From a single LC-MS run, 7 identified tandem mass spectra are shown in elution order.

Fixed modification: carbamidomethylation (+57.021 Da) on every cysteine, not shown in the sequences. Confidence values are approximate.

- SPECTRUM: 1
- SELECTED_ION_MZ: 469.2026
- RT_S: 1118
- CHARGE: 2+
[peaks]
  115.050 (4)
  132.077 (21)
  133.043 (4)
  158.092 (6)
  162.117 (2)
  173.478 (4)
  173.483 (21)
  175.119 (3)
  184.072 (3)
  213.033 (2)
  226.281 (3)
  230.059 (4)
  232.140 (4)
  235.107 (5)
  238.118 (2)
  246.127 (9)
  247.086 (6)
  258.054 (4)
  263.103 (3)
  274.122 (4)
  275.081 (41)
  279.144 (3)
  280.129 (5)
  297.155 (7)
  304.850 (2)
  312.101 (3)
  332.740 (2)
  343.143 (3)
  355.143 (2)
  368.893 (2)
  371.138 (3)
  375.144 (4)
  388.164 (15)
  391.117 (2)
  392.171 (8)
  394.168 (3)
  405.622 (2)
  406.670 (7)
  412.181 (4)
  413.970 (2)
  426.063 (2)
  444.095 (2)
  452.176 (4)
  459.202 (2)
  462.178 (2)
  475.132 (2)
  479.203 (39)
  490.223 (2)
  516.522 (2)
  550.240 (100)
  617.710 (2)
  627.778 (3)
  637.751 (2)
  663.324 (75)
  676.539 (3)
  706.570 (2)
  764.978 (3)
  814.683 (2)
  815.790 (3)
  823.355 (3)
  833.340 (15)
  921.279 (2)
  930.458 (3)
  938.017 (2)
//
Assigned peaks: {"y1": 175.119, "y2": 232.140, "y3": 392.171, "y4": 479.203, "y5": 550.240, "y6": 663.324, "y7": 823.355, "y7^2+": 412.181, "b2": 275.081, "b3": 388.164, "b4": 459.202, "y1-NH3": 158.092, "y3-NH3": 375.144, "y4-NH3": 462.178, "b2-NH3": 258.054, "b3-NH3": 371.138, "a2": 247.086, "int CL-CO": 246.127, "int CL": 274.122, "immonium C(cam)": 133.043}
Ranking: {"NCLASCGR": "99%"}

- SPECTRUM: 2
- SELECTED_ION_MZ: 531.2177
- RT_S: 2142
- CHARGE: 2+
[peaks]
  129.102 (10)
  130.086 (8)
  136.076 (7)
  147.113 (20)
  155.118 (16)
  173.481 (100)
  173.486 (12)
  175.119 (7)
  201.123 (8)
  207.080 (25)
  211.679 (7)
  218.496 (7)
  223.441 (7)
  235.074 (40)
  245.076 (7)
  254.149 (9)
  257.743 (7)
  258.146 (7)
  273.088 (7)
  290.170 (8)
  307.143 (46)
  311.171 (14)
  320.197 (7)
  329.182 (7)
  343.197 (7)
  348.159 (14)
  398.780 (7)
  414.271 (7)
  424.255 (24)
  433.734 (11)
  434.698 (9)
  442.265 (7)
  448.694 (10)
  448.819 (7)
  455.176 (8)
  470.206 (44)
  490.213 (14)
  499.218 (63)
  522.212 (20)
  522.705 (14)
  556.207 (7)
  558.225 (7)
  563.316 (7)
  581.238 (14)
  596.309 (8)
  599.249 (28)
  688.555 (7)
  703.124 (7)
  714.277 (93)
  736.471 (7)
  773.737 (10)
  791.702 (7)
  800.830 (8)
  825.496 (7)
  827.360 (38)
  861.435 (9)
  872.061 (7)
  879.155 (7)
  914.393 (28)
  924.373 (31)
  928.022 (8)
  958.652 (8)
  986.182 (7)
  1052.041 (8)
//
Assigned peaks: {"y1": 147.113, "y2": 307.143, "y3": 470.206, "y4": 599.249, "y5": 714.277, "y6": 827.360, "y7": 914.393, "b2": 235.074, "b3": 348.159, "y1-H2O": 129.102, "y1-NH3": 130.086, "y4-H2O": 581.238, "y7-H2O^2+": 448.694, "a2": 207.080, "prec-CH4SO^2+": 499.218, "prec-H2O^2+": 522.212, "prec-NH3^2+": 522.705, "int SL": 201.123, "int DE": 245.076, "immonium Y": 136.076}
Ranking: {"M(+15.99)SLDEYCK": "99%"}

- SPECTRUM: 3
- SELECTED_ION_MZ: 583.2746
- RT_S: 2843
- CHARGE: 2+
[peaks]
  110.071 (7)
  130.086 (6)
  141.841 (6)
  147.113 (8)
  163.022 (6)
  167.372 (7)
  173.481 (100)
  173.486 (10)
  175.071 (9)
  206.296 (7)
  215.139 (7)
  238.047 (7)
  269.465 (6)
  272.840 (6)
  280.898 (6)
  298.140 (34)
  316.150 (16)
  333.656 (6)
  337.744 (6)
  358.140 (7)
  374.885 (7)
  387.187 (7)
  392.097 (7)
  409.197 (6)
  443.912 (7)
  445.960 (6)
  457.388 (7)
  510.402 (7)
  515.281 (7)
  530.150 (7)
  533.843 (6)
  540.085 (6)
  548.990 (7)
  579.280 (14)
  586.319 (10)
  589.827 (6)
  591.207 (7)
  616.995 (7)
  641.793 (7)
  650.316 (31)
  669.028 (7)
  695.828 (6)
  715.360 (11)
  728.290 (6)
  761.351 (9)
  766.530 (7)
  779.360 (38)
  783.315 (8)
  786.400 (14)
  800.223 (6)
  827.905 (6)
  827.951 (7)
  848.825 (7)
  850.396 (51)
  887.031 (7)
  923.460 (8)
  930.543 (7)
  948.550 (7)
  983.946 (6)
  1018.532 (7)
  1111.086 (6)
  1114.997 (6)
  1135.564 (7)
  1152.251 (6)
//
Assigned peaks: {"y1": 147.113, "y5": 579.280, "y6": 650.316, "y7": 779.360, "y8": 850.396, "b3": 316.150, "b4": 387.187, "y1-NH3": 130.086, "y5-CH4SO": 515.281, "y6-CH4SO": 586.319, "y7-CH4SO": 715.360, "y7-H2O": 761.351, "y8-CH4SO": 786.400, "b3-H2O": 298.140, "a2": 175.071}
Ranking: {"DSIAEAGM(+15.99)DIK": "99%"}

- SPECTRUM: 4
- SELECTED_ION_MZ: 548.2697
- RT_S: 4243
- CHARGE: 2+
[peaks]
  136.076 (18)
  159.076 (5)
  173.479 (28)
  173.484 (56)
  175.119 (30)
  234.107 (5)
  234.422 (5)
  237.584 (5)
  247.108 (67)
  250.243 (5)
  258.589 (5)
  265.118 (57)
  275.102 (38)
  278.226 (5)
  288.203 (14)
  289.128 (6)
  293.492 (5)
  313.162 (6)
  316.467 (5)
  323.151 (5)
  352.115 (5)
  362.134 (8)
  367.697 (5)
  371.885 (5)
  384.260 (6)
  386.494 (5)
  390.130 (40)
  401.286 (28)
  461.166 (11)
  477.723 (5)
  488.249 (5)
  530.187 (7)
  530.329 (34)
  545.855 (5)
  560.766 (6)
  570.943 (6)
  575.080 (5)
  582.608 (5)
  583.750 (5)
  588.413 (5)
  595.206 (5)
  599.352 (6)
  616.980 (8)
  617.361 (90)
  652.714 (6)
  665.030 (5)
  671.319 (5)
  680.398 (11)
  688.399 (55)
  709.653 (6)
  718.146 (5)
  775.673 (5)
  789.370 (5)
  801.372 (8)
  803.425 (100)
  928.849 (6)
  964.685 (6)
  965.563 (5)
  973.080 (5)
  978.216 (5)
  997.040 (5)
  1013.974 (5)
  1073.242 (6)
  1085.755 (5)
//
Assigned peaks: {"y1": 175.119, "y2": 288.203, "y3": 401.286, "y4": 530.329, "y5": 617.361, "y6": 688.399, "y7": 803.425, "y3-NH3": 384.260, "y5-H2O": 599.352, "b2-H2O": 275.102, "b3-H2O": 390.130, "b4-H2O": 461.166, "a2": 265.118, "int AS": 159.076, "immonium Y": 136.076}
Ranking: {"EYDASELLR": "99%"}

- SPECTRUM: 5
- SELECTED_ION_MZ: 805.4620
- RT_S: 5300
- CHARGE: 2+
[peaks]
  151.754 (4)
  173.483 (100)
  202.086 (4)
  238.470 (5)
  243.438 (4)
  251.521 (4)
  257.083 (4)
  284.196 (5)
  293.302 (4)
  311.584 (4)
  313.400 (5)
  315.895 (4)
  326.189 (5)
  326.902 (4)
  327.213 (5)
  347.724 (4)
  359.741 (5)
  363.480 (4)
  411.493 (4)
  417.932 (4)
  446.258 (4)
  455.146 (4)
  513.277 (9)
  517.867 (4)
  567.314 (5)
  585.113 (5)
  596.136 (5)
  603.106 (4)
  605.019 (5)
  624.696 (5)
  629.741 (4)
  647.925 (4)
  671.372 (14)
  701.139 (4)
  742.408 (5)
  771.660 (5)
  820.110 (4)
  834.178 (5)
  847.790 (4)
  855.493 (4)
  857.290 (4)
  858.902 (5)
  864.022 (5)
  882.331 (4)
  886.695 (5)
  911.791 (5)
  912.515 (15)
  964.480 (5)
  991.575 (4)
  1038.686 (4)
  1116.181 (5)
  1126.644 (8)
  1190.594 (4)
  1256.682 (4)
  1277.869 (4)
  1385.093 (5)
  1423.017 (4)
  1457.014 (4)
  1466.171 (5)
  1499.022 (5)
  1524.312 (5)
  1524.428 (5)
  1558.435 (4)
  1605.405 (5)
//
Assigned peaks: {"y4": 446.258, "y7": 671.372, "y8": 742.408, "y9": 855.493, "y10": 912.515, "y12": 1126.644, "b3": 284.196, "b6-H2O": 567.314}
Ranking: {"VAIAETLGLAPGATTPK": "90%"}

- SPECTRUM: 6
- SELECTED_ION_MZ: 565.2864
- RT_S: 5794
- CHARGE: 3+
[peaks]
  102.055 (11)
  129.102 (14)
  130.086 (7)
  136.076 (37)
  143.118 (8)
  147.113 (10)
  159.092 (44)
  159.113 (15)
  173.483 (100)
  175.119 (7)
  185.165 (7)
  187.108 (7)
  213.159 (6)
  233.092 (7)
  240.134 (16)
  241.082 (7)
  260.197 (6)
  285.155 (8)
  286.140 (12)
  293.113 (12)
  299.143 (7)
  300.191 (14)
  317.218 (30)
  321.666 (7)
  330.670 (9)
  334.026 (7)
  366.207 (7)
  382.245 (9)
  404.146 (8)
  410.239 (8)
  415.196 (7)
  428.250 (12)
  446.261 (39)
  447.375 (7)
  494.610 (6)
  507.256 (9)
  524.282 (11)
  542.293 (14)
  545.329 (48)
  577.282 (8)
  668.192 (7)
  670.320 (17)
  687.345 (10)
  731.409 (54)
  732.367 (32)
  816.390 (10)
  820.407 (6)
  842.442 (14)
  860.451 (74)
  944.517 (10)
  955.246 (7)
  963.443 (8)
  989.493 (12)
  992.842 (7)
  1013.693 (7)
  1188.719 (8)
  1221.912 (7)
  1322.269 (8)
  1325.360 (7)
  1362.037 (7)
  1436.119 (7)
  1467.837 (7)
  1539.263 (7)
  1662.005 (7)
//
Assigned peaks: {"y1": 147.113, "y2": 260.197, "y3": 317.218, "y3^2+": 159.113, "y4": 446.261, "y5": 545.329, "y6": 731.409, "y6^2+": 366.207, "y7": 860.451, "y8": 989.493, "b4": 428.250, "b5": 542.293, "b8": 963.443, "y1-H2O": 129.102, "y1-NH3": 130.086, "y3-NH3": 300.191, "y7-H2O": 842.442, "b2-H2O": 240.134, "b4-H2O": 410.239, "b5-H2O": 524.282, "b6-H2O": 687.345, "b7-H2O": 816.390, "a1": 102.055, "int GLN": 285.155, "int VEG": 286.140, "int YE": 293.113, "int EWV": 415.196, "immonium Y": 136.076, "immonium W": 159.092}
Ranking: {"EKGLNYEEWVEGLK": "99%"}

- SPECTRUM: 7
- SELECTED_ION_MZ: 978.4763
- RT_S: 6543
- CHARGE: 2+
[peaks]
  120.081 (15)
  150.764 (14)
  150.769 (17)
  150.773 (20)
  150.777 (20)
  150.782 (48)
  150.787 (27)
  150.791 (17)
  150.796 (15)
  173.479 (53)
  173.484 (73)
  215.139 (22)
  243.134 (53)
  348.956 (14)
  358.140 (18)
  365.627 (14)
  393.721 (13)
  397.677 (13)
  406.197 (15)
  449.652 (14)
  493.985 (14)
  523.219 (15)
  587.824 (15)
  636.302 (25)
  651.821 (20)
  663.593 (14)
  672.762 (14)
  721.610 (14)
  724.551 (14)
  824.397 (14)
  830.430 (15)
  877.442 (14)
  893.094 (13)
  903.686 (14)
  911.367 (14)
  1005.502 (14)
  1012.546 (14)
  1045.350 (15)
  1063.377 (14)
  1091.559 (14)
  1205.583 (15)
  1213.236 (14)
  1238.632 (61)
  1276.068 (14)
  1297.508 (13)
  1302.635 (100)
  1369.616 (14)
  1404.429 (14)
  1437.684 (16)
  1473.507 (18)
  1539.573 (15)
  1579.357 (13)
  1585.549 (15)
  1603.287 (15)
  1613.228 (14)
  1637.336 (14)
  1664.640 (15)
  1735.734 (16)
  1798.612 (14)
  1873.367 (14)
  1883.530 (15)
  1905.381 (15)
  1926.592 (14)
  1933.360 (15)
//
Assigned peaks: {"y7": 877.442, "y8": 1005.502, "y10": 1205.583, "y11": 1302.635, "y11^2+": 651.821, "b2": 243.134, "b3": 406.197, "y9-CH4SO": 1012.546, "y11-CH4SO": 1238.632, "b5-H2O": 636.302, "a2": 215.139, "immonium F": 120.081}
Ranking: {"IEYTFPEAQEVM(+15.99)DLVR": "90%"}

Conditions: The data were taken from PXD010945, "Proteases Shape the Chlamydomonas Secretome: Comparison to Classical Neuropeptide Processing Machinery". The specimen is from Chlamydomonas reinhardtii. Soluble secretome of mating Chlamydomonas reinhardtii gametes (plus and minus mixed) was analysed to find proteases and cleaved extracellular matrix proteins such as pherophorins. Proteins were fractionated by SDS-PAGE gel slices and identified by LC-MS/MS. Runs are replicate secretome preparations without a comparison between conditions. Sample conditions: material: soluble secretome of mating gametes; extract: SDS-PAGE gel slice, tryptic digest. Proteolytic enzyme: trypsin. MS2 spectra: HCD, acquired on Orbitrap Fusion.